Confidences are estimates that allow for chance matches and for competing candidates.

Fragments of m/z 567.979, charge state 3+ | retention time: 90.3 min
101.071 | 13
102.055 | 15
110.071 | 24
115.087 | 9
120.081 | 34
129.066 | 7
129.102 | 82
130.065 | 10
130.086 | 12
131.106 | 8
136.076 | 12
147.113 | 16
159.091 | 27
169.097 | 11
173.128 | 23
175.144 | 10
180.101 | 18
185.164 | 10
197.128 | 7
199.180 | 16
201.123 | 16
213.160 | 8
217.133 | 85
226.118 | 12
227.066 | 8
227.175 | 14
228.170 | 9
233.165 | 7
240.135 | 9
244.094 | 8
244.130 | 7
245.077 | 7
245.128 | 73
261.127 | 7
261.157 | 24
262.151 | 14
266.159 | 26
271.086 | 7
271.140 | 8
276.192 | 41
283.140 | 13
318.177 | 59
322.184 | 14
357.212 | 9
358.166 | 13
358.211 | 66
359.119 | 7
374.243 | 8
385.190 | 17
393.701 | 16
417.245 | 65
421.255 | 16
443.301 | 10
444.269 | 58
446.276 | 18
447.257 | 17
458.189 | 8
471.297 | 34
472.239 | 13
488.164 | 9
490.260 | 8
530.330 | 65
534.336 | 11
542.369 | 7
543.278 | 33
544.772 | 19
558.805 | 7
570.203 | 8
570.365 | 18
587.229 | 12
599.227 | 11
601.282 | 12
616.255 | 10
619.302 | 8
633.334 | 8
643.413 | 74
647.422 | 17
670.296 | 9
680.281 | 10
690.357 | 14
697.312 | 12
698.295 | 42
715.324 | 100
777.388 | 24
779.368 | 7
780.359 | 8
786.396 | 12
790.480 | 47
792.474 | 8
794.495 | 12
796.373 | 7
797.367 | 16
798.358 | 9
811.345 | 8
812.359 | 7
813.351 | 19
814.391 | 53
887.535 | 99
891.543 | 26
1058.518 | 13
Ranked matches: {"VKEDENVPFLLVGNK picked at isotope +1": 0.90}
Modifications: none | Elemental formula: C77H125N19O24 | Calculated mass: 1699.9145 Da | Explained intensity: 64% | Bond coverage: 13 of 14 | Protein match: Ras-related protein Ral-A (RALA, P11233) | Species: Homo sapiens | Observed mass: 1700.915 Da (M+1 peak)
Ions assigned:
| m/z | ion |
|---|---|
| 147.11 | y1 |
| 261.16 | y2 |
| 318.18 | y3 |
| 417.25 | y4 |
| 530.33 | y5 |
| 643.41 | y6 |
| 790.48 | y7 |
| 887.54 | y8 |
| 444.27 | y8++ |
| 228.17 | b2 |
| 357.21 | b3 |
| 472.24 | b4 |
| 601.28 | b5 |
| 715.32 | b6 |
| 358.17 | b6++ |
| 814.39 | b7 |
| 1058.52 | b9 |
| 129.10 | y1-H2O |
| 130.09 | y1-NH3 |
| 244.13 | y2-NH3 |
| 697.31 | b6-H2O |
| 698.30 | b6-NH3 |
| 797.37 | b7-NH3 |
| 786.40 | a7 |
| 185.16 | LV-CO internal |
| 197.13 | VP internal |
| 199.18 | LL-CO internal |
| 213.16 | LV internal |
| 217.13 | PF-CO internal |
| 227.07 | ED-H2O internal |
| 227.18 | LL internal |
| 244.09 | EN internal |
| 245.08 | ED internal |
| 245.13 | PF internal |
| 271.14 | VGN internal |
| 358.21 | PFL internal |
| 359.12 | DEN internal |
| 374.24 | FLL internal |
| 458.19 | DENV internal |
| 471.30 | PFLL internal |
| 488.16 | EDEN internal |
| 570.37 | PFLLV internal |
| 102.06 | imm. E |
| 120.08 | imm. F |

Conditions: Sample source (organism): Homo sapiens. Sample details: strain: primary HUVEC; material: umbilical vein endothelial cells; mixed conditions: Rickettsia conorii infected vs LPS stimulated. The digesting enzyme was trypsin. The fragments were produced by HCD.